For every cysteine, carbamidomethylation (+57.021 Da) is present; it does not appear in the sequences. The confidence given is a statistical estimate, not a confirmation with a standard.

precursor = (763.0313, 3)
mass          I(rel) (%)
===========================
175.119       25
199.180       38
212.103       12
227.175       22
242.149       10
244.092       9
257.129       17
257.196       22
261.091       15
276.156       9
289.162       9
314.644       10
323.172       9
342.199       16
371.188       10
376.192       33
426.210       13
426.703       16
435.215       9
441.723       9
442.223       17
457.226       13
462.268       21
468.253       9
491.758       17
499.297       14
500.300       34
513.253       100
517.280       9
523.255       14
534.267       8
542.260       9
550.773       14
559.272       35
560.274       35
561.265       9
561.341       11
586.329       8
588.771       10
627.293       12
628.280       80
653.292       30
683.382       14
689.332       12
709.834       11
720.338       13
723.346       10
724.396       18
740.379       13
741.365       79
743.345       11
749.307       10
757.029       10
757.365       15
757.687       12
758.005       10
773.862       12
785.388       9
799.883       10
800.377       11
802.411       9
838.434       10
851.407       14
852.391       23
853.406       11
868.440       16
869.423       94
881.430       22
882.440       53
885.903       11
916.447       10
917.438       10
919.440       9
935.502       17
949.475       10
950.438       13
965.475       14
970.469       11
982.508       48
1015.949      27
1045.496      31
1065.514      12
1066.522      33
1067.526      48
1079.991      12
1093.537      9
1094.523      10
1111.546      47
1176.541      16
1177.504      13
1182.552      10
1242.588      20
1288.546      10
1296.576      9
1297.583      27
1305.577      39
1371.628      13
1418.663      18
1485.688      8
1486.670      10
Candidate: KKMEGDLNEMEIQLN(+0.98)HSNR (very high)
Modified residues: deamidation on N15
Matched intensity: 59%
Bonds covered: 17 of 18
Precursor neutral mass: 2286.072 Da
Residues whose order the peaks leave open: G5-D6
Explained peaks: 175.119 [y1] | 289.162 [y2] | 376.192 [y3] | 513.253 [y4] | 257.129 [y4++] | 628.280 [y5] | 314.644 [y5++] | 741.365 [y6] | 371.188 [y6++] | 869.423 [y7] | 435.215 [y7++] | 982.508 [y8] | 491.758 [y8++] | 1111.546 [y9] | 1242.588 [y10] | 1371.628 [y11] | 1485.688 [y12] | 743.345 [y12++] | 799.883 [y13++] | 885.903 [y15++] | 950.438 [y16++] | 1015.949 [y17++] | 1079.991 [y18++] | 720.338 [y18+++] | 257.196 [b2] | 517.280 [b4] | 689.332 [b6] | 802.411 [b7] | 916.447 [b8] | 1045.496 [b9] | 523.255 [b9++] | 1176.541 [b10] | 588.771 [b10++] | 1305.577 [b11] | 653.292 [b11++] | 1418.663 [b12] | 709.834 [b12++] | 773.862 [b13++] | 723.346 [y6-H2O] | 851.407 [y7-H2O] | 852.391 [y7-NH3] | 426.210 [y7-H2O++] | 426.703 [y7-NH3++] | 965.475 [y8-NH3] | 1093.537 [y9-H2O] | 1094.523 [y9-NH3] | 785.388 [b7-NH3] | 1288.546 [b11-NH3] | 757.029 [parent-H2O+++] | 757.365 [parent-NH3+++] | 242.149 [internal-IQ] | 244.092 [internal-NE] | 261.091 [internal-ME]

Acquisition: organism=Mus musculus. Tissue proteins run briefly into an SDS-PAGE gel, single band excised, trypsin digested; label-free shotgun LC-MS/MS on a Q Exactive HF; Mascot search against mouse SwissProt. The proteins were cleaved with trypsin. Fragment spectra were generated by HCD and measured on Q Exactive HF.